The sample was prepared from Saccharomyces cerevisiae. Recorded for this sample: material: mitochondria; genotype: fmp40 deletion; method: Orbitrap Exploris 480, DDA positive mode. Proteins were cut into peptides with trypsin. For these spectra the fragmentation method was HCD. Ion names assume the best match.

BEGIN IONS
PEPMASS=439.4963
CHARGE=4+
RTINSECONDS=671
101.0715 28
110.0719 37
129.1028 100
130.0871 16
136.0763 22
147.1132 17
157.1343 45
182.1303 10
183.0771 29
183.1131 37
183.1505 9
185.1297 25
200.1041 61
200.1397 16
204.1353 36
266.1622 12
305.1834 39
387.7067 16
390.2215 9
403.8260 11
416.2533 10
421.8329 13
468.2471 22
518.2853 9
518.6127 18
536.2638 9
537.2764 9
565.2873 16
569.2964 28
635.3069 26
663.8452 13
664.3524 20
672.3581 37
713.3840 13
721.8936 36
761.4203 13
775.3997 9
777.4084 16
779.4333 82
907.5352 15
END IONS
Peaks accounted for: [(147.11, "y1 +K"), (204.14, "y2 +G"), (305.18, "y3 +T"), (468.25, "y4 +Y"), (569.30, "y5 +T"), (779.43, "y7 +PL"), (390.22, "y7(2+)"), (907.54, "y8 +K"), (672.36, "y12(2+)"), (721.89, "y13(2+) +V"), (185.13, "b2 +IA"), (129.10, "y1-H2O"), (130.09, "y1-NH3"), (761.42, "y7-H2O"), (663.85, "y12-NH3(2+)"), (713.38, "y13-NH3(2+)"), (777.41, "y14-NH3(2+)"), (157.13, "a2"), (200.10, "int AQ"), (266.16, "int HK"), (101.07, "Q immonium"), (110.07, "H immonium"), (136.08, "Y immonium"), (664.35, "y12-NH3(2+)+i")]
Proposed sequence: IAQVANNHKPLTYTGK (confidence 99%)
PTMs: none; Elemental formula: C78H127N23O23; Calculated monoisotopic mass: 1753.9475 Da; Taxon: Saccharomyces cerevisiae